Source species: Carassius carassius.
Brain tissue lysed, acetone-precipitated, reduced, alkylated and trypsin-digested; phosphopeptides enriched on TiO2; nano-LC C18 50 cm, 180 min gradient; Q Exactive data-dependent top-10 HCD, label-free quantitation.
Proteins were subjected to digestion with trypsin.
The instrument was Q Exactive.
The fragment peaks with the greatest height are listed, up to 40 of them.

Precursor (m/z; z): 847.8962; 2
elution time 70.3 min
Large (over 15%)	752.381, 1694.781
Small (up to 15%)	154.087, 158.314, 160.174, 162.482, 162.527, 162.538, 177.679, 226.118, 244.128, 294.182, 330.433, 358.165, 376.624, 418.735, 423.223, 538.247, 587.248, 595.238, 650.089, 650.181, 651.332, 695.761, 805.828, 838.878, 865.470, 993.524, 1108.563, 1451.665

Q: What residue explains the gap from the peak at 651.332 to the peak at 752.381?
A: Peak-to-peak difference 101.049; matches threonine (T), residue mass 101.048.

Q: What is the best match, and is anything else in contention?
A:
1) DKNNDDQITLDEFK (confidence 99%)

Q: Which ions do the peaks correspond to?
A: b2-H2O at 226.12 | b2 at 244.13 | y2 at 294.18 | b3 at 358.17 | y3 at 423.22 | y4 at 538.25 | b5 at 587.25 | y5 at 651.33 | y6 at 752.38 | prec-H2O^2+ at 838.88 | y7 at 865.47 | y8 at 993.52 | y9 at 1108.56 | y12 at 1451.67 | prec at 1694.78

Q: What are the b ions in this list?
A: b2, b3 and b5.